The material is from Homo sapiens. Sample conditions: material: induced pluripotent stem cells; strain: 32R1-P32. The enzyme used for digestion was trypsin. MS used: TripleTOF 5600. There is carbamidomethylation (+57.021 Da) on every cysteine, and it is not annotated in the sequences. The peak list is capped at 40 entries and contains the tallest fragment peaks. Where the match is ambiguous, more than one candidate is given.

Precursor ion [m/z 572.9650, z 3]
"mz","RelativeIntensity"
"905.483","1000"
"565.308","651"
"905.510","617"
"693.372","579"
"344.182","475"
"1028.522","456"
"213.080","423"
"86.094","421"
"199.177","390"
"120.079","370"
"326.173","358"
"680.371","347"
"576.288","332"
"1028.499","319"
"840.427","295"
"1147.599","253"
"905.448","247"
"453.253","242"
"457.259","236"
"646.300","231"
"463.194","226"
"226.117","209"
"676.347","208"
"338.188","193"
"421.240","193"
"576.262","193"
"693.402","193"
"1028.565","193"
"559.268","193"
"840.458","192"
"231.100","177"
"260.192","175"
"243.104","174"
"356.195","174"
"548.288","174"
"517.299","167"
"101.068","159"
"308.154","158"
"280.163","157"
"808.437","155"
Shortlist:
* FSNNIISTFQNLYR: 99%
Formula: C78H117N21O23; Calculated mass: 1715.8631 Da; Mass error: +5.8 ppm; Explained intensity: 34%; Neutral mass: 1715.873 Da; Stretches of unproven order: F1-N4, S7-T8, N11-L12, Y13-R14
Assignments:
immonium L/I 86.094
immonium F 120.079
y2 338.188
internal QNL 356.195
b4 463.194
y4-17 548.288
y4 565.308
b5 576.288
y5-17 676.347
y5 693.372
y6 840.427
y8 1028.522